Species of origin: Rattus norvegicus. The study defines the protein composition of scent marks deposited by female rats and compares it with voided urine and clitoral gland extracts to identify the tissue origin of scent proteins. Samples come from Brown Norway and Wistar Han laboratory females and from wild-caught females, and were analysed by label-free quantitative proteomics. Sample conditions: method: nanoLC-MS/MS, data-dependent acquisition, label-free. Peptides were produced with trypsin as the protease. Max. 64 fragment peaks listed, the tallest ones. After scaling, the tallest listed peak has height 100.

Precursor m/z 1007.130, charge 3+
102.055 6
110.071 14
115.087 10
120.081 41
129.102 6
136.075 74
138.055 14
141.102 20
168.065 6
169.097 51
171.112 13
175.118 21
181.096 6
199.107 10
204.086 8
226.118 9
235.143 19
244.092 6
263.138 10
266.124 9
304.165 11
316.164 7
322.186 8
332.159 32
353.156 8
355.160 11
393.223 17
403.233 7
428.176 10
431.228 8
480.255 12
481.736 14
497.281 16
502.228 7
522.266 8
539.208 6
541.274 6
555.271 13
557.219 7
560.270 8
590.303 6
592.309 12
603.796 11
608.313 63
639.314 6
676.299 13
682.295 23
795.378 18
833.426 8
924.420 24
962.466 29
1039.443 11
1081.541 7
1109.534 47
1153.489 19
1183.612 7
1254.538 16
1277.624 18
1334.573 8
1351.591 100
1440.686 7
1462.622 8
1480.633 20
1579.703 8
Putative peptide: AALSHQPQEFPAYVEPTNDEIC(+57.02)EAFR (99%)
Molecular formula: C133H195N35O44S
Monoisotopic mass: 3018.3818 Da
Cleavages seen: 20 of 25
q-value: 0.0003
Protein: Vitamin D-binding protein (Gc, P04276)
Position in protein: 124-149
Organism: Rattus norvegicus
Neutral mass: 3018.368 Da
Peptide ends: one end was not made by the enzyme
Fragment assignments: 102.055 [immonium E], 110.071 [immonium H], 115.087 [a2], 120.081 [immonium F], 136.075 [immonium Y], 141.102 [PA-CO internal], 169.097 [PA internal], 171.112 [PT-CO internal], 175.118 [y1], 181.096 [PT-H2O internal], 199.107 [PT internal], 226.118 [QP internal], 235.143 [YV-CO internal], 263.138 [YV internal], 266.124 [HQ internal], 316.164 [FPA internal], 322.186 [y2], 332.159 [PAY internal], 353.156 [SHQ internal], 355.160 [PQE internal], 393.223 [y3], 428.176 [PTND internal], 431.228 [PAYV internal], 480.255 [b5], 481.736 [b9²⁺], 502.228 [PQEF internal], 522.266 [y4], 555.271 [b10²⁺], 557.219 [PTNDE internal], 560.270 [PAYVE internal], 590.303 [b6-H2O], 603.796 [b11²⁺], 608.313 [b6], 639.314 [b12²⁺], 676.299 [y11²⁺], 682.295 [y5], 795.378 [y6], 833.426 [b8], 924.420 [y7], 962.466 [b9], 1039.443 [y8], 1081.541 [a10], 1109.534 [b10], 1153.489 [y9], 1254.538 [y10], 1277.624 [b12], 1334.573 [y11-NH3], 1351.591 [y11], 1440.686 [b13], 1462.622 [y12-H2O], 1480.633 [y12], 1579.703 [y13]